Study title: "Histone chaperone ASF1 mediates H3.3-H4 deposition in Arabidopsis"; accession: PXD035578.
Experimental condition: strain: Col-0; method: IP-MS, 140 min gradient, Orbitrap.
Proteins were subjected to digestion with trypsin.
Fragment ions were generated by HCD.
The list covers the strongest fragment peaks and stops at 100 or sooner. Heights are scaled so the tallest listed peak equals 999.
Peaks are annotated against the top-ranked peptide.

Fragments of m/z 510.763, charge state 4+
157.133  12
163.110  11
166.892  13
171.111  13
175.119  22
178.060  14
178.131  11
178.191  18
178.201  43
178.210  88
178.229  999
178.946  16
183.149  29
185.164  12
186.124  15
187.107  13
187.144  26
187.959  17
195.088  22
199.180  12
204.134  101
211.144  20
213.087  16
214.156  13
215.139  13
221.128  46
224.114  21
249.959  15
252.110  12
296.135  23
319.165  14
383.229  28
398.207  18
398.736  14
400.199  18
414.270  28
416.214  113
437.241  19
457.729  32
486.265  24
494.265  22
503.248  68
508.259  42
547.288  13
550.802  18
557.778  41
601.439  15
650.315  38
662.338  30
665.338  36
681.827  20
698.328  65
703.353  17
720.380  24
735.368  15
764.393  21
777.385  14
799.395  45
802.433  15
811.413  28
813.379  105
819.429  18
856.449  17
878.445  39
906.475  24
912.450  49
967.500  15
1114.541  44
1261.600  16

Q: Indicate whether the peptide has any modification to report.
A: None to report.

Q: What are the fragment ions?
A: 186.124 (y2-18), 187.107 (y2-17), 187.144 (a2), 204.134 (y2), 215.139 (b2), 296.135 (internal TGH), 319.165 (y3), 398.207 (y4-18), 400.199 (internal HVY), 416.214 (y4), 503.248 (y5), 650.315 (y6), 665.338 (b6), 813.379 (y7), 912.450 (y8)

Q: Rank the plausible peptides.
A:
  LTGHQQLVNHVYFSPDGK, probability 0.99
Another precursor seems to contribute: AVTFSDLHTEEGVK, 3+, precursor 511.59. Ions: 171.111 (b2), 662.338 (y6), 799.395 (y7), 1114.541 (y10), 1261.600 (y11)